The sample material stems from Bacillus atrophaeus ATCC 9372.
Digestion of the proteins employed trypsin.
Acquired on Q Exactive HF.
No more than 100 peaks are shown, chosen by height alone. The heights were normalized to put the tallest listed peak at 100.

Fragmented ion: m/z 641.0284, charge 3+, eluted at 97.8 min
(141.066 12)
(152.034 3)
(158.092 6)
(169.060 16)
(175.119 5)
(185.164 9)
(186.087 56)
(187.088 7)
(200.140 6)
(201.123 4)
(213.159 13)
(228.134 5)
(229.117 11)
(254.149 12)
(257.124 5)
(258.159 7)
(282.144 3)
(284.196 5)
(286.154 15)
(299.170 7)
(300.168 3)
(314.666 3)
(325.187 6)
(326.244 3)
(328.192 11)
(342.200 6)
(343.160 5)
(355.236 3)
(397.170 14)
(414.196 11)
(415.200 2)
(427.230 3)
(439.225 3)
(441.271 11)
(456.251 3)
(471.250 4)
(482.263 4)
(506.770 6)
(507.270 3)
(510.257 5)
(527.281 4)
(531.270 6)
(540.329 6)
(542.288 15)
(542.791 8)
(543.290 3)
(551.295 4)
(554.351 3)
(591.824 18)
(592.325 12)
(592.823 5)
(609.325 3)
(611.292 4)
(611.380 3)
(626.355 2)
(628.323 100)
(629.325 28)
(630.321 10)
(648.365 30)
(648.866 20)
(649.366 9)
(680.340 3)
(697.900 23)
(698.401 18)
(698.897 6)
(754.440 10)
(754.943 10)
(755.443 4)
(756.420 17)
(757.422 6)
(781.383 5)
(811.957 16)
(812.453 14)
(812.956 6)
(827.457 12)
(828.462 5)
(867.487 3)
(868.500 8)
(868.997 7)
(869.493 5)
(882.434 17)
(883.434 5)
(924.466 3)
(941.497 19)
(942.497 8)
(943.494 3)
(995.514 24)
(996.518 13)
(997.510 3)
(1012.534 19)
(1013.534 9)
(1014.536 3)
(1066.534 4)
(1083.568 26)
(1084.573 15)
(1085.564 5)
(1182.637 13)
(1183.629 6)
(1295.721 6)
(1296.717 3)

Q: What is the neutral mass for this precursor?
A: 1920.063 Da, from (m/z − 1.00728) × 3.

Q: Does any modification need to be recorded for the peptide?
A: Yes, it bears carbamidomethylation on C17.

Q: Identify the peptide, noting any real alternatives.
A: ANLDLVLVAANAKPPVC(cam)R
Conf.: confident

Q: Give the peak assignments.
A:
628.323 → y5
186.087 → b2
648.365 → y12 2+
629.325 → y5 13C
1083.568 → y10
995.514 → y9-NH3
697.900 → y13 2+
648.866 → y12 2+ 13C
1012.534 → y9
941.497 → y8
698.401 → y13 2+ 13C
591.824 → y11 2+
756.420 → y6
811.957 → y15 2+
169.060 → b2-NH3
542.288 → y10 2+
1084.573 → y10 13C
812.453 → y15 2+ 13C
397.170 → b4-NH3
213.159 → internal LV
1182.637 → y11
996.518 → y9-NH3 13C
827.457 → y7
592.325 → y11 2+ 13C
441.271 → internal LDLV
229.117 → internal LD
414.196 → b4
754.943 → y14 2+ 13C
754.440 → y14 2+
1013.534 → y9 13C
185.164 → internal LV-CO
649.366 → y12 2+ 13C2
942.497 → y8 13C
542.791 → y10 2+ 13C
868.500 → y16 2+
299.170 → b3
868.997 → y16 2+ 13C
187.088 → b2 13C
342.200 → internal LDL
531.270 → y4
698.897 → y13 2+ 13C2
200.140 → internal AK
757.422 → y6 13C
1295.721 → y12
812.956 → y15 2+ 13C2
506.770 → y9 2+
158.092 → a2
284.196 → internal LVA
257.124 → internal AAN
510.257 → b5-NH3
828.462 → y7 13C
228.134 → internal NL
869.493 → y16 2+ 13C2
592.823 → y11 2+ 13C2
343.160 → internal NLD
175.119 → y1
527.281 → b5
201.123 → internal LD-CO
471.250 → y8 2+
1066.534 → y10-NH3
755.443 → y14 2+ 13C2
611.292 → y5-NH3
609.325 → b6-NH3
282.144 → b3-NH3
1296.717 → y12 13C
507.270 → y9 2+ 13C
943.494 → y8 13C2
326.244 → internal LVL
924.466 → y8-NH3
543.290 → y10 2+ 13C2
314.666 → y5 2+
355.236 → internal LVAA
1014.536 → y9 13C2
626.355 → b6
415.200 → b4 13C

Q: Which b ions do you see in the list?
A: b2, b3, b4, b5 and b6.

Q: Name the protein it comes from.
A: Translation initiation factor IF-3 (infC, A0ABN3ZDV7), residues 36 to 53.

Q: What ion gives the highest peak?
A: That's y5 at m/z 628.323, in other words the last 5 residues (PPVCR), charge 1+.

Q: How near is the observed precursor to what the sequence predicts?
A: Using the theoretical m/z of 641.0278, one obtains an error of +1.0 ppm.